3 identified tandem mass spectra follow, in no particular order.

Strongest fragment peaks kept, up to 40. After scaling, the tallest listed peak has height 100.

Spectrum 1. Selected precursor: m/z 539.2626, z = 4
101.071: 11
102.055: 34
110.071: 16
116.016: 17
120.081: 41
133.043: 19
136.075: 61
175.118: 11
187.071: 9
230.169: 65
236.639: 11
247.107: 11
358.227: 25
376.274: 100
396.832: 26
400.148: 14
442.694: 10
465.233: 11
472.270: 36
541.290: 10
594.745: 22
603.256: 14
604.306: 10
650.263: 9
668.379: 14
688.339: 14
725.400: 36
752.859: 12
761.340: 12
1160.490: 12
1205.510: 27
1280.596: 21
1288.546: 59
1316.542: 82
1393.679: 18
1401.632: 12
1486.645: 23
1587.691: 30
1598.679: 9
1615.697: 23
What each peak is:
101.071  Imm-Q
102.055  Imm-E
120.081  Imm-F
133.043  Imm-C(cam)
136.075  Imm-Y
187.071  int. GE
230.169  cleaved tag
358.227  b(1)
376.274  y(1)
472.270  b(2)
604.306  a(3)
668.379  y(3)
688.339  y(9)-18^2+
725.400  y(4)
752.859  y(10)-18^2+
761.340  b(4)
1280.596  y(8)
1288.546  a(8)
1316.542  b(8)
1393.679  y(9)
1486.645  b(10)
1587.691  a(11)
1615.697  b(11)
Sequences that fit:
1) (+229.16)-QNC(+57.02)ELFEQLGEYK(+229.16) with a calcium ion in place of two protons (+37.947 Da) (unlocalised) [very likely]

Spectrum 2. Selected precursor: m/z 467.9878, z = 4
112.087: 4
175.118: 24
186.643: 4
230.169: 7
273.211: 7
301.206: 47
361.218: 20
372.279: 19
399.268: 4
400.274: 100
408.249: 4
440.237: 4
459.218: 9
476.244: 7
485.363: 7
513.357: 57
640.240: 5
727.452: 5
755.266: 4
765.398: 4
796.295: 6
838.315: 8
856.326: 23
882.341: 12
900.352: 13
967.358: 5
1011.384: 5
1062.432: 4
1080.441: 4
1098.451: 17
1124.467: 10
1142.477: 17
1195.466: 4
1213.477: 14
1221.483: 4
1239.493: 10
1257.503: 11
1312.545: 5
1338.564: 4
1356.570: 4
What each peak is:
112.087  Imm-R-17
175.118  y(1)
230.169  cleaved tag
273.211  a(1)
301.206  b(1)
361.218  y(3)
372.279  a(2)
400.274  b(2)
459.218  y(4)-17
476.244  y(4)
485.363  a(3)
513.357  b(3)
727.452  b(5)
1011.384  y(9)-18
1124.467  y(10)-18
1142.477  y(10)
1239.493  y(11)-18
1257.503  y(11)
1338.564  y(12)-18
1356.570  y(12)
Sequences that fit:
1) (+229.16)-AVLVDLEPGTMDSVR + a calcium ion in place of two protons (+37.947 Da) (site open) [very likely]

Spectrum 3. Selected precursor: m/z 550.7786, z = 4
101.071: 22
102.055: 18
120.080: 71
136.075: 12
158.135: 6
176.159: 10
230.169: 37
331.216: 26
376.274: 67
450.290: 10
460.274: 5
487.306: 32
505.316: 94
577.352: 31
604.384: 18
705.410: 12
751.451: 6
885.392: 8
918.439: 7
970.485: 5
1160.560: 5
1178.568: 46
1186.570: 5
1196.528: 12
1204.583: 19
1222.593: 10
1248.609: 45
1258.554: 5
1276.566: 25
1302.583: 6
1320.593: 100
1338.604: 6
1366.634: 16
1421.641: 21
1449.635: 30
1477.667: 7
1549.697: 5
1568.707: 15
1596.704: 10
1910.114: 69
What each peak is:
101.071  Imm-Q
102.055  Imm-E
120.080  Imm-F
136.075  Imm-Y
230.169  cleaved tag
331.216  b(1)
376.274  y(1)
450.290  a(2)
460.274  b(2)-18
487.306  y(2)-18
505.316  y(2)
577.352  b(3)
604.384  y(3)
705.410  b(4)
751.451  y(4)
1196.528  y(7)
1302.583  b(9)-18
1320.593  b(9)
1366.634  y(9)
1421.641  a(10)
1449.635  b(10)
1477.667  y(10)-18
1568.707  a(11)
1596.704  b(11)
Sequences that fit:
1) (+229.16)-TFVQEGIYDEFVEK(+229.16) with a potassium ion in place of a proton (+37.956 Da) (unlocalised) [very likely]

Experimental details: The biological material was derived from Nematostella vectensis. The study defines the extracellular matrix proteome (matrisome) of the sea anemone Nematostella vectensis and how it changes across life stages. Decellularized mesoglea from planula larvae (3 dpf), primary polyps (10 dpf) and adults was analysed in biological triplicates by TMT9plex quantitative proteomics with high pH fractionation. Enzymatic digestion was performed using trypsin. The instrument used was Q Exactive.